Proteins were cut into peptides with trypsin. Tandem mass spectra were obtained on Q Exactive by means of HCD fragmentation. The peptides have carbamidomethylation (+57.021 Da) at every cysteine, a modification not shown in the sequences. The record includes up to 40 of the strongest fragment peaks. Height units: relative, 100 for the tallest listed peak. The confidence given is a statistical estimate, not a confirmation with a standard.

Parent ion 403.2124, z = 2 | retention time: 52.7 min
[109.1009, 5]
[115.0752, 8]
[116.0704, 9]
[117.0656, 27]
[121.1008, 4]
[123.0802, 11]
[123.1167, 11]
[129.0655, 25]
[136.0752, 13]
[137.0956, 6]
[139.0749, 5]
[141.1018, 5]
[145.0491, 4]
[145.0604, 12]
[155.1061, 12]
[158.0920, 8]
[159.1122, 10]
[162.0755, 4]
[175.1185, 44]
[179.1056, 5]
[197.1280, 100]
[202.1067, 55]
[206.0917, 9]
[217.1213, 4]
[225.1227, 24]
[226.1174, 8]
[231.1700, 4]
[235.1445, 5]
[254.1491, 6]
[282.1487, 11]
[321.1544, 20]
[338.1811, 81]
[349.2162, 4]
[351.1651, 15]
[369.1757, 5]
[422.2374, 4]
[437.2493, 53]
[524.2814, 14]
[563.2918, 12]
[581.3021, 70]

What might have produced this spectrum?
[Gln->pyro-Glu]-QIGSVYR
Estimated confidence: firm

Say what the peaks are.
- internal GS-CO, 117.0656
- imm(Y), 136.0752
- internal GS, 145.0604
- y1-NH3+, 158.0920
- y1+, 175.1185
- a2+, 197.1280
- b2+, 225.1227
- a3+, 254.1491
- y2-NH3+, 321.1544
- y2+, 338.1811
- b4-H2O+, 351.1651
- b4+, 369.1757
- y3+, 437.2493
- y4+, 524.2814
- y5-H2O+, 563.2918
- y5+, 581.3021

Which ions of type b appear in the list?
b2 and b4.

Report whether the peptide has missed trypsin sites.
None were missed.

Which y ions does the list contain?
y1, y2, y3, y4 and y5.

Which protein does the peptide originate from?
Histidine-rich glycoprotein (HRG, P04196, Homo sapiens), residues 454 to 460.